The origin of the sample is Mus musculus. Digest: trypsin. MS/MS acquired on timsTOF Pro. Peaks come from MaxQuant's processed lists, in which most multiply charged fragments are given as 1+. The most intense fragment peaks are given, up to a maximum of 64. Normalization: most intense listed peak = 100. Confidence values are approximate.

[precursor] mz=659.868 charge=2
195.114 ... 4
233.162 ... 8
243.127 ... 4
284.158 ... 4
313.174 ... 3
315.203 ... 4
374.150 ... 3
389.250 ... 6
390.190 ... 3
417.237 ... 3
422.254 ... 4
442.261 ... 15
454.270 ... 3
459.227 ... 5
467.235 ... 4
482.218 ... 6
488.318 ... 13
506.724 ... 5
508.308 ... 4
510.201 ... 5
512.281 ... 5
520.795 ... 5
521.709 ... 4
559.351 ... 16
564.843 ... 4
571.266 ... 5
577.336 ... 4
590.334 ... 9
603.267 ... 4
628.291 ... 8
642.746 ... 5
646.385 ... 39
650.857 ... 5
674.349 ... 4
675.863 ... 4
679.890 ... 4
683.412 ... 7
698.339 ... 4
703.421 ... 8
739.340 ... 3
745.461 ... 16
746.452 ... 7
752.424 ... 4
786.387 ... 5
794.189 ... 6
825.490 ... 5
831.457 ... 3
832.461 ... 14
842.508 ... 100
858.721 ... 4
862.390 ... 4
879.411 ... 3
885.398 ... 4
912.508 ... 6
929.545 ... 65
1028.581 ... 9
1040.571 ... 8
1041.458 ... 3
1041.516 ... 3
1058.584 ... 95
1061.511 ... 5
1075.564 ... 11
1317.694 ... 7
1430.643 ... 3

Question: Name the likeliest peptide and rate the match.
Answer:
1) FIESPVSAVITR (confidence 99%)

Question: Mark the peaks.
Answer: {"842.508": "y8", "1058.584": "y10", "929.545": "y9", "646.385": "y6", "745.461": "y7", "559.351": "y5", "488.318": "y4", "233.162": "a2", "1040.571": "y10-18", "389.250": "y3", "912.508": "y9-17", "825.490": "y8-17", "459.227": "b4-18", "520.795": "y10-18^2", "650.857": "p-18^2", "577.336": "y11-18^2", "284.158": "int. SPV"}

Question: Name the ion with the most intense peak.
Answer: It is y8 at m/z 842.508: the last 8 residues (PVSAVITR), charge 1+.

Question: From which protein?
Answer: CUB and zona pellucida-like domain-containing protein 1 (Cuzd1, P70412), residues 344 to 355.

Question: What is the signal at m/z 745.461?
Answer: m/z 745.461 is identified as y7, representing the last 7 residues (VSAVITR), charge 1+.

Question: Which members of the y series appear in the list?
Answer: y3, y4, y5, y6, y7, y8, y9 and y10.